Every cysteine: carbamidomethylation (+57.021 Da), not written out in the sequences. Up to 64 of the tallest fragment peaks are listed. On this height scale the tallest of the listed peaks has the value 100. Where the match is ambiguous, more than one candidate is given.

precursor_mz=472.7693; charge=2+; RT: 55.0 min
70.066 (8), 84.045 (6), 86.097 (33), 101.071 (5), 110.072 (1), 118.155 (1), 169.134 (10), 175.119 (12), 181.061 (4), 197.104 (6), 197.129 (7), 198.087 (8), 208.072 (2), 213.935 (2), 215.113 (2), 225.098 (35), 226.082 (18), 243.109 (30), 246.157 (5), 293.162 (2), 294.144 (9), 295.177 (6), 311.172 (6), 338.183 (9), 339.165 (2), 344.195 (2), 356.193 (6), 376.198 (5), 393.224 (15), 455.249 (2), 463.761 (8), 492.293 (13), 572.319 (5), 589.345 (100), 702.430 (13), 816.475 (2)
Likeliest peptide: QNIPVFAR
Certainty: 99%
Molecular formula: C43H69N13O11; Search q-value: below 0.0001; Precursor neutral mass: 943.524 Da; Residues whose order the peaks leave open: none
Fragment annotation:
589.345,y5
225.098,b2-H2O
86.097,imm(L/I)
243.109,b2
226.082,b2-NH3
393.224,y3
492.293,y4
702.430,y6
175.119,y1
169.134,internal-PV-CO
338.183,b3-H2O
70.066,imm(P)
463.761,precursor-H2O++
197.129,internal-PV
295.177,y5++
356.193,b3
84.045,imm(Q-NH3)
101.071,a1
376.198,y3-NH3
246.157,y2
572.319,y5-NH3
816.475,y7
344.195,internal-PVF
339.165,b3-NH3
215.113,a2

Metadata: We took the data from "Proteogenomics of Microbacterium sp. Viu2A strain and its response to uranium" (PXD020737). The biological source of the sample is Microbacterium sp. Cleavage enzyme: trypsin. Instrument used: Q Exactive HF.